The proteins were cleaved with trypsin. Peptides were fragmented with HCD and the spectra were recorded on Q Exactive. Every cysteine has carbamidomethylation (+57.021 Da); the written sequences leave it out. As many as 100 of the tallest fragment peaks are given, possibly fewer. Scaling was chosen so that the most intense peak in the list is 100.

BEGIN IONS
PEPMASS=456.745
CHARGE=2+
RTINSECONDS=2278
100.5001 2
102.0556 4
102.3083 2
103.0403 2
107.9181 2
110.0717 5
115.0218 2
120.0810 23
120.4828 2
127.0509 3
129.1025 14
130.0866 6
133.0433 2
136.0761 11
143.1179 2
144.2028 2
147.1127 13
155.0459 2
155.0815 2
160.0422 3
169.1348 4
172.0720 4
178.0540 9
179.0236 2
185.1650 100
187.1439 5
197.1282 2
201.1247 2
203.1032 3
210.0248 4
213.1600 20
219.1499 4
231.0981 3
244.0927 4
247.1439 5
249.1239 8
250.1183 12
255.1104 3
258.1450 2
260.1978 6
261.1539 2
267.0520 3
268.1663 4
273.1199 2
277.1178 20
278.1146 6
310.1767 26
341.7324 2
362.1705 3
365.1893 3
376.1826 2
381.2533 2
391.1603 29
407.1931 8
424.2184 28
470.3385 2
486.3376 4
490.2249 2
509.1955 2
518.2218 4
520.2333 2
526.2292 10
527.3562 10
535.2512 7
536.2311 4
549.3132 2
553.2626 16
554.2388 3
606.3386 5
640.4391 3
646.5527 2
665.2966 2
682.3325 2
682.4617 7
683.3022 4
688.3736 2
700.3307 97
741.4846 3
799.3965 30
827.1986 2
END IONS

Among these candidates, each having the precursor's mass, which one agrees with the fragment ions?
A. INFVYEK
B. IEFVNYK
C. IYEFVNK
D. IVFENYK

Candidate D, IVFENYK. The b and y ion matches total 2 for A, 4 for B, 4 for C and 7 for D.

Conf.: firm
Explained peaks: 185.1650 [a2+], 700.3307 [y5+], 799.3965 [y6+], 391.1603 [internal FEN], 424.2184 [y3+], 310.1767 [y2+], 120.0810 [imm F], 277.1178 [internal FE], 213.1600 [b2+], 553.2626 [y4+], 129.1025 [y1-H2O+], 147.1127 [y1+], 250.1183 [internal NY-CO], 136.0761 [imm Y], 407.1931 [y3-NH3+], 249.1239 [internal FE-CO], 535.2512 [y4-H2O+], 130.0866 [y1-NH3+], 278.1146 [internal NY], 247.1439 [internal VF], 683.3022 [y5-NH3+], 244.0927 [internal EN], 102.0556 [imm E], 219.1499 [internal VF-CO], 536.2311 [y4-NH3+]